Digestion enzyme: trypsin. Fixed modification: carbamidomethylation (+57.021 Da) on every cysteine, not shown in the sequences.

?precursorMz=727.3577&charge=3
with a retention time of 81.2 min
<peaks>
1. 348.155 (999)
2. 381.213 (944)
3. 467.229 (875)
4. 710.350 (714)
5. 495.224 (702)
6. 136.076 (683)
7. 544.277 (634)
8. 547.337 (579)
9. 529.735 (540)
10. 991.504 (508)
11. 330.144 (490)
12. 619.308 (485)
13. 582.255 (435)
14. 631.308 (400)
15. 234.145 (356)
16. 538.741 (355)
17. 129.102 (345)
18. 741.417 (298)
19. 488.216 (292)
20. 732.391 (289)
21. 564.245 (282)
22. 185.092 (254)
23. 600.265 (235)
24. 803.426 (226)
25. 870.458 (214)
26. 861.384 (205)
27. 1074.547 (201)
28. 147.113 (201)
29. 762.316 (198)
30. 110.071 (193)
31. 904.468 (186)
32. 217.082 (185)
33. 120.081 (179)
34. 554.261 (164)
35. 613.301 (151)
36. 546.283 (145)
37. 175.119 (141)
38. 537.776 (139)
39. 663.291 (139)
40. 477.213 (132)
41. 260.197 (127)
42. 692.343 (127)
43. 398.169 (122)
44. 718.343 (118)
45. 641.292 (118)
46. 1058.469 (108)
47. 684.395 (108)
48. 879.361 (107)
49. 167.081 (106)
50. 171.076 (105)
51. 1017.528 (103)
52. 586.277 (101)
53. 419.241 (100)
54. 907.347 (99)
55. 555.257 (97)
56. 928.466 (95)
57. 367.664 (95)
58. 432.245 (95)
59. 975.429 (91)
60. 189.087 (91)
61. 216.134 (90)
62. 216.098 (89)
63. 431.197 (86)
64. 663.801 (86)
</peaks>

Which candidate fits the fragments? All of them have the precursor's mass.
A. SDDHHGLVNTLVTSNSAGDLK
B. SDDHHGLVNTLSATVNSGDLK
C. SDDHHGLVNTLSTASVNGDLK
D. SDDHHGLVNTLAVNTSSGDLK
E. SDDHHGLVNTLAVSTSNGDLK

C, namely SDDHHGLVNTLSTASVNGDLK.

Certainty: 99%
Fragment assignments: 529.735 = b10-H2O++, 991.504 = y10, 538.741 = b10++, 129.102 = y1-H2O, 488.216 = b9++, 732.391 = y7, 803.426 = y8, 861.384 = b8, 147.113 = y1, 762.316 = b7, 110.071 = H immonium, 904.468 = y9, 546.283 = y5, 260.197 = y2, 1058.469 = b10-H2O, 586.277 = b11-H2O++, 432.245 = y4, 975.429 = b9, 431.197 = b8++